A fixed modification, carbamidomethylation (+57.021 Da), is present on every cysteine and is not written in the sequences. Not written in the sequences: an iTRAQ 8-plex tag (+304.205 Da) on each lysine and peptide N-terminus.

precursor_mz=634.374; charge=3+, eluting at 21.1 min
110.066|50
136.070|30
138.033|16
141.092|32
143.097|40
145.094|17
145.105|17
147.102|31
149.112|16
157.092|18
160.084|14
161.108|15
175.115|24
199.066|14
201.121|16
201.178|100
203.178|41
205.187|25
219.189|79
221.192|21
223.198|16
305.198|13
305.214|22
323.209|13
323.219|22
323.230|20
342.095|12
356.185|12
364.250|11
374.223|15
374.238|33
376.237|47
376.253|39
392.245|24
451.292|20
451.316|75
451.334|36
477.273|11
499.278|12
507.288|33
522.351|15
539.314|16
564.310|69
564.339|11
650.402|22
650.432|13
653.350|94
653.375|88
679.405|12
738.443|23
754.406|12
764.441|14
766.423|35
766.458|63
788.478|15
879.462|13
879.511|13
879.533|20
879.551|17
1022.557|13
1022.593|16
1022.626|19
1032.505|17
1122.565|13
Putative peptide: SFNIIPSSTGAAK (0.99)
Formula: C71[13C]14H141N21[15N]2O25; Monoisotopic mass: 1900.0879 Da; Backbone bonds with an ion: 8 of 12; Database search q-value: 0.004; Observed mass: 1900.100 Da
Peak identities: whole tag at 305.214, a1 at 364.250, y5^2 at 376.237, b1 at 392.245, y1 at 451.316, y2 at 522.351, b2 at 539.314, y4 at 650.402, b3 at 653.350, b5 at 879.533, y8 at 1022.593

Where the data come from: Biological source: Arachis hypogaea. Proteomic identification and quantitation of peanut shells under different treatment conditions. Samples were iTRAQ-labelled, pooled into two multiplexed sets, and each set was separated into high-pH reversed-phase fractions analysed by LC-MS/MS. Conditions of this sample: run type: fraction series; material: shell; extract: high-pH reversed-phase peptide fraction; itraq channels: mixed treatment conditions. Proteolysis: trypsin. Analysis was carried out on TripleTOF 5600.